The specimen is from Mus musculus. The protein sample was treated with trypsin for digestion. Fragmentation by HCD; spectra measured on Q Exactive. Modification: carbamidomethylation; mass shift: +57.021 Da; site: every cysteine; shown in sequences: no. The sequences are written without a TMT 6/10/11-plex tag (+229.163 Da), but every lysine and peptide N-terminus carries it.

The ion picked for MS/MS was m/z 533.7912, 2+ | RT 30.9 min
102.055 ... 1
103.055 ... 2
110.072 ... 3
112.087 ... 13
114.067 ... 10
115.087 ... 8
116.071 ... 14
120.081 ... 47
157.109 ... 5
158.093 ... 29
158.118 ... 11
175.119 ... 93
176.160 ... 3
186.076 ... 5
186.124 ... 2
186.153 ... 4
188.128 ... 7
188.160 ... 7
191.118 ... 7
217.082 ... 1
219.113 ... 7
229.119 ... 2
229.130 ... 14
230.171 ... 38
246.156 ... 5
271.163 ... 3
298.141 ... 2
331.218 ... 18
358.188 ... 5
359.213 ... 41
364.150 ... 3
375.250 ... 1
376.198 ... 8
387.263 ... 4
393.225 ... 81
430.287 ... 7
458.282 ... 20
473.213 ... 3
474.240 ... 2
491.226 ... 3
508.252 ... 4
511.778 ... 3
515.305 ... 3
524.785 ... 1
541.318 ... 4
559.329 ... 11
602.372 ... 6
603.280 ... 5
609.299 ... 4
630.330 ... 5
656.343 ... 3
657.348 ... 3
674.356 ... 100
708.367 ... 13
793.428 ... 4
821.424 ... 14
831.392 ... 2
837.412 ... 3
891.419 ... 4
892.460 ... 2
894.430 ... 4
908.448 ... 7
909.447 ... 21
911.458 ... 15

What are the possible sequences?
EVTDFAR (firm)

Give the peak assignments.
102.06  imm. E
112.09  imm. R-NH3
120.08  imm. F
157.11  y1-H2O
158.09  y1-NH3
175.12  y1
191.12  internal FA-CO
217.08  internal TD
219.11  internal FA
229.13  y2-NH3
230.17  intact tag
246.16  y2
331.22  a1
359.21  b1
364.15  internal TDF
376.20  y3-NH3
393.23  y3
430.29  a2
458.28  b2
491.23  y4-NH3
508.25  y4
524.79  precursor-H2O^2
541.32  b3-H2O
559.33  b3
609.30  y5
656.34  b4-H2O
674.36  b4
708.37  y6
793.43  a5
821.42  b5
892.46  b6

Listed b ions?
b1, b2, b3, b4, b5 and b6.

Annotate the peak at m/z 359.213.
What appears at m/z 359.213 is b1, namely the first residue (E), charge 1+.

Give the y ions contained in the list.
y1, y2, y3, y4, y5 and y6.

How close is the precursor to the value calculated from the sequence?
Error in ppm: +2.0 (calculated m/z 533.7902).